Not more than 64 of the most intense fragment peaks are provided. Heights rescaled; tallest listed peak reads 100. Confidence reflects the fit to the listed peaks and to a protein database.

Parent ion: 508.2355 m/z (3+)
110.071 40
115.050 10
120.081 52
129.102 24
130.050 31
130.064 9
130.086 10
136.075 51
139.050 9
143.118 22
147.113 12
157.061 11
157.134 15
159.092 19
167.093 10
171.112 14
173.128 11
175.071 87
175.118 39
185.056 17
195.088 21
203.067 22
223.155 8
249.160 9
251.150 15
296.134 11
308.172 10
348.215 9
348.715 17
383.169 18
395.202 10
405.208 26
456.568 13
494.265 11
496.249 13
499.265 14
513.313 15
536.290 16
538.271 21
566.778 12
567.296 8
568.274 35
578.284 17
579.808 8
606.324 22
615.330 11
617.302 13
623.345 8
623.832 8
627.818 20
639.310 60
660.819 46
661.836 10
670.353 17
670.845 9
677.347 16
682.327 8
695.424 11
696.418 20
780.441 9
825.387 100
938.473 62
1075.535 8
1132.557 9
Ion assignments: 110.071 is imm. H; 136.075 is imm. Y; 159.092 is imm. W; 167.093 is GH-CO internal; 175.071 is a2; 175.118 is y1; 185.056 is b2-H2O; 195.088 is GH internal; 203.067 is b2; 223.155 is HL-CO internal; 251.150 is HL internal; 296.134 is TGH internal; 308.172 is GHL internal; 383.169 is STGH internal; 405.208 is y3; 538.271 is y8++; 566.778 is y9++; 568.274 is y4; 617.302 is y10++; 639.310 is y5; 660.819 is y11++; 825.387 is y6; 938.473 is y7; 1075.535 is y8; 1132.557 is y9
Best match: DSSTGHLWAYTER
Conf.: 99%
Molecular formula: C66H95N19O23; Explained intensity: 58%; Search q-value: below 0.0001

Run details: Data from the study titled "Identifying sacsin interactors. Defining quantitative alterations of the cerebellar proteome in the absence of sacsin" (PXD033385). The study covers Homo sapiens and Mus musculus. The proteins were cleaved with trypsin. Precursor fragmentation: HCD.